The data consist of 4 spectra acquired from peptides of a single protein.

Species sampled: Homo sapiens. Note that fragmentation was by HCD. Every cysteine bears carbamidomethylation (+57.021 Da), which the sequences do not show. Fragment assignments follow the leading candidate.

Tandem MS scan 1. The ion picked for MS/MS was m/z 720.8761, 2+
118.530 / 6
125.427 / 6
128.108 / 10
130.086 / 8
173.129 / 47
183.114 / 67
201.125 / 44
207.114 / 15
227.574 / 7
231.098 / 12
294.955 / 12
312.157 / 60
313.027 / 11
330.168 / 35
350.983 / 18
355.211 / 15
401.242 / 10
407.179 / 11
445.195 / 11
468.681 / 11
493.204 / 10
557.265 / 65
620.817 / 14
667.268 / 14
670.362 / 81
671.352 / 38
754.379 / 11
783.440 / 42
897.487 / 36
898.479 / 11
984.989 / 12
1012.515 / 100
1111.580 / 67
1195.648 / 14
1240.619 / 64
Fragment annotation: 355.211 y3 +HAK, 670.362 y6 +LSD, 783.440 y7 +L, 897.487 y8 +N, 1012.515 y9 +D, 1111.580 y10 +V, 1240.619 y11 +E, 620.817 y11++, 201.125 b2 +VT, 330.168 b3 +E, 130.086 y1-NH3, 183.114 b2-H2O, 312.157 b3-H2O, 173.129 a2, 231.098 internal TE, 445.195 internal TEVD
Interpretation: VTEVDNLLSDHAK
Chance of being right: 0.99

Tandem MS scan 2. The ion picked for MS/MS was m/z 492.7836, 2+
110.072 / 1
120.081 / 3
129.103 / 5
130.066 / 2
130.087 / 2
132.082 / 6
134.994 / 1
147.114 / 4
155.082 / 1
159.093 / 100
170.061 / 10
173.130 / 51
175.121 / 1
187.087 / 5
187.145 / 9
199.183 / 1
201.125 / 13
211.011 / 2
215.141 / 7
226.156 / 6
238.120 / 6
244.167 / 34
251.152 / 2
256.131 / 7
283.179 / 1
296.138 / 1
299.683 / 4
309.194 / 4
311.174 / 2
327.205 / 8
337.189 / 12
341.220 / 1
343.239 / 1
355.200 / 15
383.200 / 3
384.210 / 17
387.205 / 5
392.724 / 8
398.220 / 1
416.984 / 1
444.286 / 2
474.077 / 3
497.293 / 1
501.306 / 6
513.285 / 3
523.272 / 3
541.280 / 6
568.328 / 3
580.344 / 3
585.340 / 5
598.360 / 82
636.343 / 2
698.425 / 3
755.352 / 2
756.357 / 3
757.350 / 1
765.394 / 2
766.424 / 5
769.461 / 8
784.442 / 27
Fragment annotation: 147.114 y1 +K, 244.167 y2 +P, 343.239 y3 +V, 444.286 y4 +T, 501.306 y5 +G, 598.360 y6 +P, 299.683 y6++, 784.442 y7 +W, 392.724 y7++, 201.125 b2 +SL, 387.205 b3 +W, 541.280 b5 +PG, 129.103 y1-H2O, 130.087 y1-NH3, 226.156 y2-H2O, 580.344 y6-H2O, 766.424 y7-H2O, 384.210 y7-NH3++, 523.272 b5-H2O, 173.130 a2, 513.285 a5, 155.082 internal PG, 238.120 internal PGT-H2O, 256.131 internal PGT, 355.200 internal PGTV, 159.093 Imm-W
Interpretation: SLWPGTVPK
Chance of being right: 0.99

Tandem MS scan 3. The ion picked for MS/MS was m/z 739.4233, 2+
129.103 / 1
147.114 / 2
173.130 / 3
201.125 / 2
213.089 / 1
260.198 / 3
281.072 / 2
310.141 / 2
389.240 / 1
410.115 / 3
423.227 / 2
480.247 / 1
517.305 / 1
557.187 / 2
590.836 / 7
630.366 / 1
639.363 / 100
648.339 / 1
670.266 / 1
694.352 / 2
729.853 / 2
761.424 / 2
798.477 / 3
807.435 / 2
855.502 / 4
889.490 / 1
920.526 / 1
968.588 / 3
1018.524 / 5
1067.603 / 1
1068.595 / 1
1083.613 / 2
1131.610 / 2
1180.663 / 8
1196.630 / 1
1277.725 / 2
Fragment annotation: 147.114 y1 +K, 260.198 y2 +L, 389.240 y3 +E, 517.305 y4 +Q, 798.477 y7 +PAL, 855.502 y8 +G, 968.588 y9 +L, 1083.613 y10 +D, 1180.663 y11 +P, 590.836 y11++, 1277.725 y12 +P, 639.363 y12++, 201.125 b2 +SL, 129.103 y1-H2O, 630.366 y12-H2O++, 173.130 a2, 213.089 internal PD, 310.141 internal PPD, 423.227 internal LPPD, 480.247 internal PPDLG
Interpretation: SLPPDLGPALQELK
Chance of being right: 0.99

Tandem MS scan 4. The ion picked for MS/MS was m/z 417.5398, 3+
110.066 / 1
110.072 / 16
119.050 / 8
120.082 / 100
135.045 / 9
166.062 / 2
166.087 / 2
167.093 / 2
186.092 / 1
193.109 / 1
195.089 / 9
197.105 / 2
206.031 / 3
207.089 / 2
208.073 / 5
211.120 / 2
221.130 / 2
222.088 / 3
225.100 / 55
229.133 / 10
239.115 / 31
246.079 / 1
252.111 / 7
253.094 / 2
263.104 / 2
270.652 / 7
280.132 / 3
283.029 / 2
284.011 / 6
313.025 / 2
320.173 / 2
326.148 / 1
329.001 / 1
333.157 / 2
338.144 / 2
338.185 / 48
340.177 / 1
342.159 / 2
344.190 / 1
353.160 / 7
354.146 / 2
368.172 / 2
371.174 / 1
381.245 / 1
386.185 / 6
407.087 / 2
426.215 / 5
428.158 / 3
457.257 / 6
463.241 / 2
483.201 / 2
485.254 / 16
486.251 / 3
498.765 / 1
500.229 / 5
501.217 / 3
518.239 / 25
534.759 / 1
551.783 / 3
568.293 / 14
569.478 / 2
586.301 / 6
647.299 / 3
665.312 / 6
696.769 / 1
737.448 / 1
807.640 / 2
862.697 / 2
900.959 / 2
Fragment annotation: 166.087 y1 +F, 280.132 y2 +N, 518.239 y4 +TH, 665.312 y5 +F, 333.157 y5++, 225.100 b2 +SH, 338.185 b3 +I, 485.254 b4 +F, 586.301 b5 +T, 263.104 y2-NH3, 500.229 y4-H2O, 501.217 y4-NH3, 647.299 y5-H2O, 207.089 b2-H2O, 320.173 b3-H2O, 568.293 b5-H2O, 197.105 a2, 457.257 a4, 211.120 internal TH-CO, 239.115 internal TH, 252.111 internal HN, 353.160 internal THN, 368.172 internal FTH-H2O, 386.185 internal FTH, 110.072 Imm-H, 120.082 Imm-F
Interpretation: SHIFTFTHNF
Chance of being right: 0.99

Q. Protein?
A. Erythroid membrane-associated protein (ERMAP, Q96PL5).

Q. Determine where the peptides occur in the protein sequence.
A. SLWPGTVPK (53-61), VTEVDNLLSDHAK (191-203), SHIFTFTHNF (378-387), SLPPDLGPALQELK (458-471).

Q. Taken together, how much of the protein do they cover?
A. Of the 475 residues in the protein, the peptides cover 46, or 10%.